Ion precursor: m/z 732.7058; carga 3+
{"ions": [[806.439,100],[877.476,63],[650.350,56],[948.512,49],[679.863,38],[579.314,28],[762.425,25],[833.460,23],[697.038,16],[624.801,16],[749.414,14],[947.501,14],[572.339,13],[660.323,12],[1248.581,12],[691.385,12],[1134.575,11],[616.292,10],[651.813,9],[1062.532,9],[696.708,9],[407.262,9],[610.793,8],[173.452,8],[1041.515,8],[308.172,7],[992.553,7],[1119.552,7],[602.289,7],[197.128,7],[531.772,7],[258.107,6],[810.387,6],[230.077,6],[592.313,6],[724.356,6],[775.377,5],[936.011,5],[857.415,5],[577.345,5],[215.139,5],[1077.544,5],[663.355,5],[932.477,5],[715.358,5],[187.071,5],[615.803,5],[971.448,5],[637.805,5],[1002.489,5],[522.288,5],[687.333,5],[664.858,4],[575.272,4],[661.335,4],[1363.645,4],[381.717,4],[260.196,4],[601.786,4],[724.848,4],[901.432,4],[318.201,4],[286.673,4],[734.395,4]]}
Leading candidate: VAHVGLNAANDGEAAGVAGDFLK (99%)
Molecular formula: C95H150N28O32 | Calculated monoisotopic mass: 2195.0971 Da | Mass error: -0.7 ppm | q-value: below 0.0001 | Source protein: VOC domain-containing protein (CLOSTASPAR_04718, C0D622) | Species: [Clostridium] asparagiforme | Observed mass: 2195.096 Da
Annotated peaks: 806.44 is y8 | 877.48 is y9 | 650.35 is y6 | 948.51 is y10 | 579.31 is y5 | 762.43 is b8 | 833.46 is b9 | 624.80 is b13++ | 749.41 is y7 | 947.50 is b10 | 660.32 is b14++ | 1248.58 is b13 | 691.39 is b7 | 1134.58 is y12 | 616.29 is b13-NH3++ | 651.81 is b14-NH3++ | 1062.53 is b11 | 407.26 is y3 | 308.17 is b3 | 1119.55 is b12 | 531.77 is b11++ | 258.11 is internal GEA | 810.39 is y17++ | 230.08 is internal ND | 724.36 is b16++ | 577.35 is b6 | 1077.54 is y11 | 187.07 is internal GE | 615.80 is b13-H2O++ | 522.29 is y4 | 687.33 is b15-NH3++ | 1363.65 is y14 | 381.72 is b8++ | 260.20 is y2

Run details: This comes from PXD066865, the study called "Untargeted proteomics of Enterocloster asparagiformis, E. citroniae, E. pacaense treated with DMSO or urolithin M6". Recorded for this sample: material: cell lysate; treatment: vehicle (DMSO); time: 4 h. Digestion enzyme: trypsin. Recorded on Orbitrap Fusion.